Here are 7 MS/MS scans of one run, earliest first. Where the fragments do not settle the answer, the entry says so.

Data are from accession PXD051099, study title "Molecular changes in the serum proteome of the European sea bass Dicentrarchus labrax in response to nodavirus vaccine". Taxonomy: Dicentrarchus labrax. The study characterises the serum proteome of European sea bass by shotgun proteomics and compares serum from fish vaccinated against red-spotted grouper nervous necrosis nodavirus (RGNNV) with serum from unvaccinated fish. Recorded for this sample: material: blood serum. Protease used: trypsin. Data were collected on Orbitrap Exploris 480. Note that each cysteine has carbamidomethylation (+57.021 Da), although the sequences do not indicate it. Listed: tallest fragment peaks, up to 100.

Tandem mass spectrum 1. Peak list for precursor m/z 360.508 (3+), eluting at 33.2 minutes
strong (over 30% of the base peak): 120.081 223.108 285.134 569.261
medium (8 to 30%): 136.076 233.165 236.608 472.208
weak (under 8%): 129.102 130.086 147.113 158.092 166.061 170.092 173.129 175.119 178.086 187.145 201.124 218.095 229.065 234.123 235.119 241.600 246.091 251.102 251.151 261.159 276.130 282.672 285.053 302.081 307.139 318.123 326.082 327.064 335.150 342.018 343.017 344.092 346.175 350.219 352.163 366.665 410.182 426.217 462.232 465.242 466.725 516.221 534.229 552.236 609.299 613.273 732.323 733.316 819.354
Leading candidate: FLSYPHCR, 99%
Molecular formula: C49H70N14O12S | Calculated mass: 1078.5018 Da | Cleavage: one end was not made by the enzyme
Labelled peaks: 120.081 is immonium F, 136.076 is immonium Y, 158.092 is y1-NH3, 173.129 is internal-LS-CO, 175.119 is y1, 201.124 is internal-LS, 223.108 is internal-SY-CO, 233.165 is a2, 235.119 is internal-PH, 236.608 is y3^2, 251.102 is internal-SY, 261.159 is b2, 285.134 is y4^2, 318.123 is y2-NH3, 335.150 is y2, 366.665 is y5^2, 410.182 is y6^2, 466.725 is y7^2, 472.208 is y3, 552.236 is y4-NH3, 569.261 is y4, 732.323 is y5, 819.354 is y6

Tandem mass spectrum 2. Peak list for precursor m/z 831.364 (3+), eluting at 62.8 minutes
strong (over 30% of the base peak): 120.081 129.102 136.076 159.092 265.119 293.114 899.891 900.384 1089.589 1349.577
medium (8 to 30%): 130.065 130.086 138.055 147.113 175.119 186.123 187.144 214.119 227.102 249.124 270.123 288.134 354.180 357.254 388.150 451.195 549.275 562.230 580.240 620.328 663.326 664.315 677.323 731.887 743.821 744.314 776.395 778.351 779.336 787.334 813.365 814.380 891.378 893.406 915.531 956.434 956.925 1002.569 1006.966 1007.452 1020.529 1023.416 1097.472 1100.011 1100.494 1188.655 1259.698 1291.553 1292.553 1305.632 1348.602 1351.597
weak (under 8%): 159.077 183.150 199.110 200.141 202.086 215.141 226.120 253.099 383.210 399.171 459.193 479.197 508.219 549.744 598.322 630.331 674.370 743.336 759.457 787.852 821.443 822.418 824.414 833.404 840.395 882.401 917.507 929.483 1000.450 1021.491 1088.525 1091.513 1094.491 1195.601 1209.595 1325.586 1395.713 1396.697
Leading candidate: YEWTLPESHGPTAEDDN[+0.9840]CLTR, 95%
Molecular formula: C106H154N28O40S | Calculated mass: 2491.0598 Da
Labelled peaks: 136.076 is immonium Y, 159.092 is immonium W, 175.119 is y1, 186.123 is y3-H2O^2, 187.144 is internal-TL-CO, 199.110 is internal-PT, 215.141 is internal-TL, 265.119 is a2, 270.123 is internal-WT-H2O, 288.134 is internal-WT, 293.114 is b2, 451.195 is a3, 479.197 is b3, 508.219 is internal-PESHG, 549.275 is y4, 562.230 is b4-H2O, 580.240 is b4, 664.315 is y5, 743.821 is y13^2, 779.336 is y6, 787.334 is y14^2, 891.378 is y16-H2O^2, 900.384 is y16^2, 956.925 is y17^2, 1007.452 is y18^2, 1023.416 is y8, 1100.494 is y19^2, 1292.553 is y11, 1349.577 is y12

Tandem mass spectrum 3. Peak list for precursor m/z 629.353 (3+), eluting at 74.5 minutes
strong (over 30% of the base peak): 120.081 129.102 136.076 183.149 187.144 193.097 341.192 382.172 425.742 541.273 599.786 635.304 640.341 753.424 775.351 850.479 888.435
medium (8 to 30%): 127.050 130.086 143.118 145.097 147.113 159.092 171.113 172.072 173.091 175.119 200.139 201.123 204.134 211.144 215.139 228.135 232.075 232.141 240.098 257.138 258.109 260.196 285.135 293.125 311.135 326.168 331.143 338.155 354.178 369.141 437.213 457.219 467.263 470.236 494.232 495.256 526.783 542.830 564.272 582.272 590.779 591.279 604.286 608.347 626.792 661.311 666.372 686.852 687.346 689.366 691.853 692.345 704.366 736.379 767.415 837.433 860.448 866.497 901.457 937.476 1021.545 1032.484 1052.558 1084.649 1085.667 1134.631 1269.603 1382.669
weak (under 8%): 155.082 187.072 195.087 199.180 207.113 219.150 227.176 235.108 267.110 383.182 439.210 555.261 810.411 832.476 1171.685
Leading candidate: TLEQELSPTVVNKWLK isolated at M+1, 65%
Labelled peaks: 129.102 is y1-H2O, 130.086 is y1-NH3, 147.113 is y1, 159.092 is immonium W, 187.144 is a2, 215.139 is b2, 260.196 is y2, 326.168 is b3-H2O, 542.830 is y9^2, 1084.649 is y9, 1171.685 is y10

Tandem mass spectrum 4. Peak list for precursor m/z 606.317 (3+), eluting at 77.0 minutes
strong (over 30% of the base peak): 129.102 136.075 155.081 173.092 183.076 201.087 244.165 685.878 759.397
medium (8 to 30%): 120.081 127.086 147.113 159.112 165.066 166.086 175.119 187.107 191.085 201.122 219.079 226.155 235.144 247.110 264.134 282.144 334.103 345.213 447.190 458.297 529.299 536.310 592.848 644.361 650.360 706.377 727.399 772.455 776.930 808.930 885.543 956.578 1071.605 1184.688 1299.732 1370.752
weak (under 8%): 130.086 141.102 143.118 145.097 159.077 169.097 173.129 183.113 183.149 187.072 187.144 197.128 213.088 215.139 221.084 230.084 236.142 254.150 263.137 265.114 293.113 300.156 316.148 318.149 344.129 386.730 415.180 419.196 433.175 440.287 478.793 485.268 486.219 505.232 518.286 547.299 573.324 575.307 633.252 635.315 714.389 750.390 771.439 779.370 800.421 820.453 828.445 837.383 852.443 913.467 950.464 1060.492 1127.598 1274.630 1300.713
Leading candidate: [+42.0106]-ASVM[+15.9949]ADIDALKADITPK, 85%
Molecular formula: C78H133N19O28S | Calculated mass: 1815.9288 Da
Labelled peaks: 129.102 is y1-H2O, 130.086 is y1-NH3, 147.113 is y1, 159.077 is internal-AD-CO, 159.112 is internal-SV-CO, 169.097 is internal-SV-H2O, 173.092 is a2, 183.076 is b2-H2O, 187.072 is internal-AD, 187.107 is internal-SV, 187.144 is internal-IT-CO, 191.085 is internal-M[+15.9949]A-CO, 197.128 is internal-IT-H2O, 201.087 is b2, 215.139 is internal-IT, 219.079 is internal-M[+15.9949]A, 226.155 is y2-H2O, 244.165 is y2, 247.110 is internal-VM[+15.9949], 282.144 is b3-H2O, 300.156 is b3, 318.149 is internal-VM[+15.9949]A, 334.103 is internal-M[+15.9949]AD, 345.213 is y3, 386.730 is y7^2, 415.180 is internal-ADID, 419.196 is a4, 433.175 is internal-VM[+15.9949]AD, 440.287 is y4-H2O, 447.190 is b4, 458.297 is y4, 478.793 is y9^2, 536.310 is y10^2, 573.324 is y5, 592.848 is y11^2, 633.252 is b6, 644.361 is y6, 650.360 is y12^2, 685.878 is y13^2, 727.399 is y14-CH4SO^2, 750.390 is y14-H2O^2, 759.397 is y14^2, 772.455 is y7, 776.930 is y15-CH4SO^2, 800.421 is y15-NH3^2, 808.930 is y15^2, 820.453 is y16-CH4SO^2, 852.443 is y16^2, 885.543 is y8, 956.578 is y9, 1071.605 is y10, 1184.688 is y11, 1370.752 is y13

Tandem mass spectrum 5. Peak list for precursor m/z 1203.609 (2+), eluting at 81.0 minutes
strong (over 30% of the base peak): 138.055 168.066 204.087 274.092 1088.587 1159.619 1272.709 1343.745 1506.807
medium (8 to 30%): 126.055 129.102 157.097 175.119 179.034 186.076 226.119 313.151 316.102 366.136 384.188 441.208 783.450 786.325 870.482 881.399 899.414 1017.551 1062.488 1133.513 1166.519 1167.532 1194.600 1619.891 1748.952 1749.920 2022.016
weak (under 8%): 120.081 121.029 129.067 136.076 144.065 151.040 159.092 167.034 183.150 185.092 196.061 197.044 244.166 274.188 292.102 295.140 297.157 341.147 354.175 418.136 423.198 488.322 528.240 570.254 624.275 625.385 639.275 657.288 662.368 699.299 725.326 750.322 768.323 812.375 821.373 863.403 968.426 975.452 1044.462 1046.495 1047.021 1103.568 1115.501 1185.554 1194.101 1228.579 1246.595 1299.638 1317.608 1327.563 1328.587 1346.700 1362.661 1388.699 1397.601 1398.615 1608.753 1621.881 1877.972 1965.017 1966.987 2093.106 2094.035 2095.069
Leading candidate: SPQAGSEELYALAAFSGTHTIVR isolated at M+1, 99%
Molecular formula: C106H165N29O35 | Calculated mass: 2404.2023 Da
Labelled peaks: 120.081 is immonium F, 129.067 is internal-AG, 136.076 is immonium Y, 157.097 is a2, 175.119 is y1, 185.092 is b2, 226.119 is internal-PQ, 274.188 is y2, 295.140 is b3-H2O, 297.157 is internal-PQA, 313.151 is b3, 354.175 is internal-PQAG, 384.188 is b4, 423.198 is b5-H2O, 441.208 is b5, 488.322 is y4, 528.240 is b6, 570.254 is internal-PQAGSE, 625.385 is y5, 639.275 is b7-H2O, 657.288 is b7, 768.323 is b8-H2O, 783.450 is y7, 786.325 is b8, 870.482 is y8, 881.399 is b9-H2O, 899.414 is b9, 1017.551 is y9, 1044.462 is b10-H2O, 1047.021 is y20^2, 1062.488 is b10, 1088.587 is y10, 1115.501 is b11-H2O, 1133.513 is b11, 1159.619 is y11, 1194.101 is parent-H2O^2, 1194.600 is parent-NH3^2, 1228.579 is b12-H2O, 1246.595 is b12, 1272.709 is y12, 1299.638 is b13-H2O, 1343.745 is y13, 1506.807 is y14, 1619.891 is y15, 1748.952 is y16, 1877.972 is y17, 1965.017 is y18, 2022.016 is y19

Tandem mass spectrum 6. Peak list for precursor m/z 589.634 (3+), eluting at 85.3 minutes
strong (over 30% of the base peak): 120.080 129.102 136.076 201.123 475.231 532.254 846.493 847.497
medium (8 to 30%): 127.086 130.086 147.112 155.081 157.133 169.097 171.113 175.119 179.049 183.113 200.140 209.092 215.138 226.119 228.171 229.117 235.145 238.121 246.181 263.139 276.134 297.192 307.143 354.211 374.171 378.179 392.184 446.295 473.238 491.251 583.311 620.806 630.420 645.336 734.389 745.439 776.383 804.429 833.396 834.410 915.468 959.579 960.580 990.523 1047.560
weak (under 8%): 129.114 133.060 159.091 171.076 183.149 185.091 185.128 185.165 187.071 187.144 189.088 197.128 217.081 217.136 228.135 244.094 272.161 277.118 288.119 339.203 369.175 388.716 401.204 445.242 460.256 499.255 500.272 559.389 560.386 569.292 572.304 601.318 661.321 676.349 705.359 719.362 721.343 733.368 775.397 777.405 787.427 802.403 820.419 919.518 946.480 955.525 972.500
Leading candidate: EVYVVETLGMIGPAKC isolated at M+1, 99%
Molecular formula: C78H128N18O24S2 | Calculated mass: 1764.8790 Da
Labelled peaks: 136.076 is immonium Y, 179.049 is y1, 201.123 is a2, 226.119 is internal-GPA, 229.117 is b2, 238.121 is y4^2, 272.161 is internal-TLG, 297.192 is internal-PAK, 307.143 is y2, 339.203 is internal-IGPA, 354.211 is internal-GPAK, 374.171 is b3-H2O, 378.179 is y3, 392.184 is b3, 401.204 is internal-ETLG, 473.238 is b4-H2O, 475.231 is y4, 491.251 is b4, 532.254 is y5, 572.304 is b5-H2O, 645.336 is y6, 719.362 is b6, 776.383 is y7, 802.403 is b7-H2O, 820.419 is b7, 833.396 is y8, 915.468 is b8-H2O, 946.480 is y9, 972.500 is b9-H2O, 990.523 is b9

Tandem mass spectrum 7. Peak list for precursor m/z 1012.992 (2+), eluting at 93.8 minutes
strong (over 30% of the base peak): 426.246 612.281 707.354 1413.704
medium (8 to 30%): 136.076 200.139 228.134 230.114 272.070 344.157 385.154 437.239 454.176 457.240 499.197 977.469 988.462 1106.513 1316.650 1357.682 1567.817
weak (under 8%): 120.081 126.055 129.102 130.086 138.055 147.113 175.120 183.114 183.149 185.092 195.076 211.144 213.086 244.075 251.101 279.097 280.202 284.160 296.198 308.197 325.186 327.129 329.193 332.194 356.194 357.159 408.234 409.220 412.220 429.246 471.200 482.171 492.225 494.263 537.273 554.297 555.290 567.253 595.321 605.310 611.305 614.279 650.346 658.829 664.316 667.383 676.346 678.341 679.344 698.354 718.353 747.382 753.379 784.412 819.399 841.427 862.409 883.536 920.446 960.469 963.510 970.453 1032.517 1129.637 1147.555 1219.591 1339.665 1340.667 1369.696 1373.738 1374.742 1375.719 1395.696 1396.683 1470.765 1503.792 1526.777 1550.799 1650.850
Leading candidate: CQ[-17.0265]LNLPPIEGTTYEPPGR, 70%
Labelled peaks: 136.076 is immonium Y, 175.120 is y1, 183.149 is internal-LP-CO, 200.139 is internal-LN-CO, 211.144 is internal-LP, 228.134 is internal-LN, 244.075 is a2, 272.070 is b2, 308.197 is internal-LPP, 325.186 is internal-NLP, 329.193 is y3, 357.159 is a3, 385.154 is b3, 408.234 is y4-H2O, 409.220 is y4-NH3, 426.246 is y4, 437.239 is internal-PPIE, 471.200 is a4, 482.171 is b4-NH3, 494.263 is internal-PPIEG, 499.197 is b4, 537.273 is y5-H2O, 555.290 is y5, 612.281 is b5, 658.829 is y12^2, 698.354 is y13-H2O^2, 707.354 is y13^2, 718.353 is y6, 819.399 is y7, 920.446 is y8, 977.469 is y9, 1106.513 is y10, 1219.591 is y11, 1316.650 is y12, 1395.696 is y13-H2O, 1396.683 is y13-NH3, 1413.704 is y13, 1526.777 is y14